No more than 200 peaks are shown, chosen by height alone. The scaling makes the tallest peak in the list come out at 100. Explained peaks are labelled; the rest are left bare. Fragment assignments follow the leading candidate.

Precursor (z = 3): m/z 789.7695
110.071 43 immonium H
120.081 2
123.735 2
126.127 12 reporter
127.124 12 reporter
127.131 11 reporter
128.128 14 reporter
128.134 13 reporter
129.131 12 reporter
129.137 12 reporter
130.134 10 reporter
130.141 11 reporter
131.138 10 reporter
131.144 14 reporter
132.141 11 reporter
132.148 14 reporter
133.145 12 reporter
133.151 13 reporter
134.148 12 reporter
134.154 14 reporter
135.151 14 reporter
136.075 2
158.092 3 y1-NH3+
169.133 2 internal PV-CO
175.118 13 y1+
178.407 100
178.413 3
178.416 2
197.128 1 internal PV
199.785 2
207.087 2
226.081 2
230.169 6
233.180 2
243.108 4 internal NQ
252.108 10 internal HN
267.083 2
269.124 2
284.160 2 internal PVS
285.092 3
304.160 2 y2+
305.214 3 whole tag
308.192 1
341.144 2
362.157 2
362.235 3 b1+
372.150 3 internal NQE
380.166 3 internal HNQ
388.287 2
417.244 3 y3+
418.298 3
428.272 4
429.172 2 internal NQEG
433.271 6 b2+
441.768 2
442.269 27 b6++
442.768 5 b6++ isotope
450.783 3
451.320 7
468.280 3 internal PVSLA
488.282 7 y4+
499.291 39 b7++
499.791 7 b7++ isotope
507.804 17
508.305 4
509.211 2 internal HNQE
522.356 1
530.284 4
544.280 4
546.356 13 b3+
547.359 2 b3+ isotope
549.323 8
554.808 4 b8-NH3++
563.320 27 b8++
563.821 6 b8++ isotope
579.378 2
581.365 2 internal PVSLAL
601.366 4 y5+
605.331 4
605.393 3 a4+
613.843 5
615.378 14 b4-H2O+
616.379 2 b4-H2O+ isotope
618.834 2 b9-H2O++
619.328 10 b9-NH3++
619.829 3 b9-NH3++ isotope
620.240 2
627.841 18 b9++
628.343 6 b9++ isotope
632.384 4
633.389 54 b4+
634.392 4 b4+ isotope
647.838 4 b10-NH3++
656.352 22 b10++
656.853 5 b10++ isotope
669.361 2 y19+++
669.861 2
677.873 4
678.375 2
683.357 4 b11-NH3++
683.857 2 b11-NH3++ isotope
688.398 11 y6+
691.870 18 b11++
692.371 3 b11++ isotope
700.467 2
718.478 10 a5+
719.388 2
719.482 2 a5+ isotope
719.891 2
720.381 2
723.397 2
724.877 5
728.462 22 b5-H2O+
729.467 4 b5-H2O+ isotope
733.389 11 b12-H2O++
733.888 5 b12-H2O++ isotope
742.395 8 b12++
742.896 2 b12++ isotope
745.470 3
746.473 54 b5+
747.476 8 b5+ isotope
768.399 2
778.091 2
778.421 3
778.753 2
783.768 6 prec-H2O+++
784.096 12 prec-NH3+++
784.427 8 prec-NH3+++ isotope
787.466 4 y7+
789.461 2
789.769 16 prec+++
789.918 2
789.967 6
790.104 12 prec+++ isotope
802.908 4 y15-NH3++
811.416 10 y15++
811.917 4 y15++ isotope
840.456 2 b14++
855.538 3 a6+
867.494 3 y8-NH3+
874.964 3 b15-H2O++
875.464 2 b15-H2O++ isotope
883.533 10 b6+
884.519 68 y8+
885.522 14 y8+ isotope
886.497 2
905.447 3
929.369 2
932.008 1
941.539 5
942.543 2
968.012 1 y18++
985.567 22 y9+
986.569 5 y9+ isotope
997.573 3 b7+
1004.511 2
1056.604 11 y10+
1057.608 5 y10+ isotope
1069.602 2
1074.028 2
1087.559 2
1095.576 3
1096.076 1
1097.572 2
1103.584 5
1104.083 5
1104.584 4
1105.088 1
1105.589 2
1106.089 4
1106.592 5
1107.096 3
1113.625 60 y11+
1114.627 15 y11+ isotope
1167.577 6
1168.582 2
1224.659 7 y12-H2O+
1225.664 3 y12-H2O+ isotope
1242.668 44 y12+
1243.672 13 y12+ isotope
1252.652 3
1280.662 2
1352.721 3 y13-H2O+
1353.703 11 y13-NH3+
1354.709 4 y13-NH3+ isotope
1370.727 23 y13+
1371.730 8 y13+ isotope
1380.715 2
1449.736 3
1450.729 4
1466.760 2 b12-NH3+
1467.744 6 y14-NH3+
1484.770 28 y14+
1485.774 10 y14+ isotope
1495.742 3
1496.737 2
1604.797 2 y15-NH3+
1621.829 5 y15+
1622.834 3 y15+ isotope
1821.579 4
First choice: [TMTpro]-GALSIHNQEGATPVSLALER (99%)
Mods: a TMTpro tag on the N-terminus
Elemental formula: C96[13C]7H172N28[15N]2O33
Calculated monoisotopic mass: 2366.2879 Da
Precursor error: -0.5 ppm
Share of listed intensity explained: 79%
Bonds covered: 19 of 19
Protein match: A-kinase anchor protein 13 (AKAP13, Q12802)
Protein's organism: Homo sapiens
Order not fixed by the main ion series: none

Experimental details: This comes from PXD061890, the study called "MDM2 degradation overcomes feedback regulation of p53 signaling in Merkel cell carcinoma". The biological source of the sample is Homo sapiens. The proteins had been digested by trypsin. MS/MS on Orbitrap Fusion Lumos, fragmentation by HCD.